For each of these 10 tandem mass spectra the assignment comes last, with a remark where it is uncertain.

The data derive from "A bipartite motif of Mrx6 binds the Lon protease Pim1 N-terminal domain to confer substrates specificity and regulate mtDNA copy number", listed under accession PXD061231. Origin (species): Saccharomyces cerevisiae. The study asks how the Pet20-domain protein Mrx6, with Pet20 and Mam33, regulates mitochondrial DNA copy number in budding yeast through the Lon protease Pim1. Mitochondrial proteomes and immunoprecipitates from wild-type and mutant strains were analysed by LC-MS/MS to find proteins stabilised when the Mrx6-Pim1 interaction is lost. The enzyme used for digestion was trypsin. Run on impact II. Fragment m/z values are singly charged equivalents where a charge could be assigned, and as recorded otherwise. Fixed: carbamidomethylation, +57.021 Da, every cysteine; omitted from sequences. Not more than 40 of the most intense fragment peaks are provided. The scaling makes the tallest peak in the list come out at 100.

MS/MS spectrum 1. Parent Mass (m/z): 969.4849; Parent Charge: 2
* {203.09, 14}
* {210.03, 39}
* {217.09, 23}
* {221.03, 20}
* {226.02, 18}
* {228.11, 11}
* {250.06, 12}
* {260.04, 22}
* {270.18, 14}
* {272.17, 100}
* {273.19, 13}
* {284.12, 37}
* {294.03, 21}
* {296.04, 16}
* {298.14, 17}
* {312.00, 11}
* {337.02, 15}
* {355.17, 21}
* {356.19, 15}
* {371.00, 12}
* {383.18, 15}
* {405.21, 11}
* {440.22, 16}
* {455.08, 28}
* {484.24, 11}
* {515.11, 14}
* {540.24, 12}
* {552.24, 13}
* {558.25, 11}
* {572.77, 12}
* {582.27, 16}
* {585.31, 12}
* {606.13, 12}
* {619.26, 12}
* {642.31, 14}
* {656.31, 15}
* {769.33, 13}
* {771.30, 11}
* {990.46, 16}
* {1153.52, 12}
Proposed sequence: AESITAVLYPNDNFAQGK
Estimated confidence: possible, 60%
Annotated peaks:
| m/z | ion |
|---|---|
| 484.24 | b5-H2O |
| 990.46 | y9 |
| 1153.52 | y10 |

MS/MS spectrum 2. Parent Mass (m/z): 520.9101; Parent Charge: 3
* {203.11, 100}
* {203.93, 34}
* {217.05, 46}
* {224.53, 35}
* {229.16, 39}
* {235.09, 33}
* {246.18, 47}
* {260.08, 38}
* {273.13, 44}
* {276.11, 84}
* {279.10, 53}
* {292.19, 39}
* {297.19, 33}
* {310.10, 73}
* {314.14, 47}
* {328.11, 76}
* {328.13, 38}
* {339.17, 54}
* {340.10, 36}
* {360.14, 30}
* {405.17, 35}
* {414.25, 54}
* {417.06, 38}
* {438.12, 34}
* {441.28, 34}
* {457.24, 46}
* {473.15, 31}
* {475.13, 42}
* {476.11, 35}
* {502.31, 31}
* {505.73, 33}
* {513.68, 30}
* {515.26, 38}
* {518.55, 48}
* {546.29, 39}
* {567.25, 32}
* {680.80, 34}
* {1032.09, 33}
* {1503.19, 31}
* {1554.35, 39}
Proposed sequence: not identified

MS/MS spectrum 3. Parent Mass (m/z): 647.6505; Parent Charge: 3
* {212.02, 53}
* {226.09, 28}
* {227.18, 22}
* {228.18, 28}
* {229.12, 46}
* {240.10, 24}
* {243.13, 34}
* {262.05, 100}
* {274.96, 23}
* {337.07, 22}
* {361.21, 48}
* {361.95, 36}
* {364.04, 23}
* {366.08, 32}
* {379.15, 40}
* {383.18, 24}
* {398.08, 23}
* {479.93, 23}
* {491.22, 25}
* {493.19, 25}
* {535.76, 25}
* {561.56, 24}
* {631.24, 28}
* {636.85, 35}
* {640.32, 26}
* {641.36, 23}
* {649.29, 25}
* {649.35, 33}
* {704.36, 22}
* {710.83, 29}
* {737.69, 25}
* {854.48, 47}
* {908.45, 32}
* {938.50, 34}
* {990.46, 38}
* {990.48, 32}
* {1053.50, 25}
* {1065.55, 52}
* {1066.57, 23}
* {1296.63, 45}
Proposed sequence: not identified

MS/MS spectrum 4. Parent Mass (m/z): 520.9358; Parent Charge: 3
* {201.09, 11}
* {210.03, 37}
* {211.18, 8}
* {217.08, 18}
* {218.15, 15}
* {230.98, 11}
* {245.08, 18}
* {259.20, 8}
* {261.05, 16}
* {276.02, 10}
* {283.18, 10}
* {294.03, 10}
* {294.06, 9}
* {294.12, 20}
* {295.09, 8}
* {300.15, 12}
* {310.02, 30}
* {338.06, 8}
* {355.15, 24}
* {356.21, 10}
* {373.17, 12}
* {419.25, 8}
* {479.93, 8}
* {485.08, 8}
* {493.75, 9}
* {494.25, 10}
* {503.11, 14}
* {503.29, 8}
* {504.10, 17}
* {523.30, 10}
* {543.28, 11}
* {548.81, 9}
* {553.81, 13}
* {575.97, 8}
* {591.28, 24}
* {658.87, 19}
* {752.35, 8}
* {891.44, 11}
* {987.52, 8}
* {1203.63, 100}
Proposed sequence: DELPFVRELEDAK
Estimated confidence: possible, 60%
Annotated peaks:
| m/z | ion |
|---|---|
| 217.08 | a2 |
| 218.15 | y2 |
| 245.08 | b2 |
| 493.75 | b8++ |
| 658.87 | y11++ |
| 1203.63 | y10 |

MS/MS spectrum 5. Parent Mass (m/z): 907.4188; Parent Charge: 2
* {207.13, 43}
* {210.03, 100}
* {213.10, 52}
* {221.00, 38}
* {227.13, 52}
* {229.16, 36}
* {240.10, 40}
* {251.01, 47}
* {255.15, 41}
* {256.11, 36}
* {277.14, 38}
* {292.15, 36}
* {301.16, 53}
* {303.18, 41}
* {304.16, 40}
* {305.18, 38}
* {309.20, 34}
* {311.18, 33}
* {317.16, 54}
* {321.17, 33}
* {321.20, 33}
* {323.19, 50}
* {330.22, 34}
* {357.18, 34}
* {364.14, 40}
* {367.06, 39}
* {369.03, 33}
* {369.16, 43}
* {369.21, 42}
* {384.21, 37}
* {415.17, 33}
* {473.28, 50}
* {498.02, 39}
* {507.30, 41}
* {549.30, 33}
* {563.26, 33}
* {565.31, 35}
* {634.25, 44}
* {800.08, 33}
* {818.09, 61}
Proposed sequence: CIRQSVCTNFNVCR
Estimated confidence: possible, 60%
Annotated peaks: nothing assigned

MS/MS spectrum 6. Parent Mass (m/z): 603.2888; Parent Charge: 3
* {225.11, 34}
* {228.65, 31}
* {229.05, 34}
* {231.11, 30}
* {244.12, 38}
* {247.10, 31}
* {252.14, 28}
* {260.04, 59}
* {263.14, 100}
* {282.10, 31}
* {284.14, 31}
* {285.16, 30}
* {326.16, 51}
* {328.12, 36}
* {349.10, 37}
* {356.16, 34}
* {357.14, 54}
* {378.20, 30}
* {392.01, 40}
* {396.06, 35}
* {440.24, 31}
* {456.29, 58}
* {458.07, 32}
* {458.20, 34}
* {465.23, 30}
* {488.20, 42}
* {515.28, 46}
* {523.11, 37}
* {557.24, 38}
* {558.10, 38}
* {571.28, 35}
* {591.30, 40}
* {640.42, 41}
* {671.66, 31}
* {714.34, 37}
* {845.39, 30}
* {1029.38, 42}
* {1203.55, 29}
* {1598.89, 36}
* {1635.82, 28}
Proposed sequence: no peptide assigned

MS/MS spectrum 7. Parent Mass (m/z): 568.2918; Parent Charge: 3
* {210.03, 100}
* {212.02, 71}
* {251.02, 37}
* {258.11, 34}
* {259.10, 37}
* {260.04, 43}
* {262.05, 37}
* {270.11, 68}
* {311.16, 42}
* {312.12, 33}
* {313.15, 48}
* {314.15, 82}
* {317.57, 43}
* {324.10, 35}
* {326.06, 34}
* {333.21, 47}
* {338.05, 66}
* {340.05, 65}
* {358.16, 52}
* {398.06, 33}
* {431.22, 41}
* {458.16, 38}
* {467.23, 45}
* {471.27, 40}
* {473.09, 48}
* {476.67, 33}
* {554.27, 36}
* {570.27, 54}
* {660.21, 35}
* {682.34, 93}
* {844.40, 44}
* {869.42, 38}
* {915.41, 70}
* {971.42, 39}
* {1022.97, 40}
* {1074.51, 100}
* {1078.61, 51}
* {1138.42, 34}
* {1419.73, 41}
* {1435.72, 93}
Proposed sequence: none found

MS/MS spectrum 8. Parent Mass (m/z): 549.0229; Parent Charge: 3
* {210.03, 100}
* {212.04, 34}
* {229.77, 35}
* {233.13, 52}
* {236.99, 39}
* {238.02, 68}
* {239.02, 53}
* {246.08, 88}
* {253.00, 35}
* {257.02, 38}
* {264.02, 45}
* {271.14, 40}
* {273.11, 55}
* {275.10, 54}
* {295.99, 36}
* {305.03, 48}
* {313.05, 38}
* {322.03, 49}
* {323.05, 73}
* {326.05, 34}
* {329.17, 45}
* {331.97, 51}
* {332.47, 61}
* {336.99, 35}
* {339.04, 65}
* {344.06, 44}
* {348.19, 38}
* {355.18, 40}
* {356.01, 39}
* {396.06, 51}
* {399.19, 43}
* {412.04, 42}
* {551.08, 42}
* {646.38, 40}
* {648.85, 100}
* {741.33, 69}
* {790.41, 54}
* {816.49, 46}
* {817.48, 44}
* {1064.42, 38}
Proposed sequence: unassigned

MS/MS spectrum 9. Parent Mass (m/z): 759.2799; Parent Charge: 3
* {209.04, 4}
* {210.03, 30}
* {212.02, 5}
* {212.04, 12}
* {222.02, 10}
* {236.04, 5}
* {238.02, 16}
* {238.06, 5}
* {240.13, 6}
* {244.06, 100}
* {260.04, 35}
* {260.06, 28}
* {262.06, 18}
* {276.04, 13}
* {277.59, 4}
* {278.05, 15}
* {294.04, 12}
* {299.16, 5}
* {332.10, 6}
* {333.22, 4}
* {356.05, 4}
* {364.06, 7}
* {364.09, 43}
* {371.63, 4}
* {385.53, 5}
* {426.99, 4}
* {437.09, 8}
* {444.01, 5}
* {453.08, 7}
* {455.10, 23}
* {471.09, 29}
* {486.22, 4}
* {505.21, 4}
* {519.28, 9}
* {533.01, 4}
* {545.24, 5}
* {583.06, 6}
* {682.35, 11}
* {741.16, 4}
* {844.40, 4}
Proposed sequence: not identified

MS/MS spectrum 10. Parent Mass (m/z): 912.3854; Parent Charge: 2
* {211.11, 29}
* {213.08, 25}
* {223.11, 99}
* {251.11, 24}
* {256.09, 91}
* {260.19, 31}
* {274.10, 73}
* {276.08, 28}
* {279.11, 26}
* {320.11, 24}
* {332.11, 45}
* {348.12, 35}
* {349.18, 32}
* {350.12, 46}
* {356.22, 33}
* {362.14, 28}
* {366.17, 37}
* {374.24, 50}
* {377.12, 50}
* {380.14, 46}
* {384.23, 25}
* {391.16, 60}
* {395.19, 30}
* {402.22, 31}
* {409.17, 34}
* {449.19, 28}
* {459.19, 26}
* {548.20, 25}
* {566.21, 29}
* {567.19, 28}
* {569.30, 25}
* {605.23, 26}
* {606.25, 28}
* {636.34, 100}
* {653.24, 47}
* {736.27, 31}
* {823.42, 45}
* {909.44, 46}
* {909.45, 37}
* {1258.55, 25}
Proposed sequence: ADSYESMMSWFDNLK
Estimated confidence: probable, 90%
Annotated peaks:
| m/z | ion |
|---|---|
| 256.09 | b3-H2O |
| 274.10 | b3 |
| 350.12 | internal-SMM |
| 362.14 | internal-SYE-H2O |
| 374.24 | y3 |
| 380.14 | internal-SYE |
| 548.20 | b5-H2O |
| 566.21 | b5 |
| 636.34 | y5 |
| 653.24 | b6 |
| 909.45 | y7 |
| 1258.55 | y10 |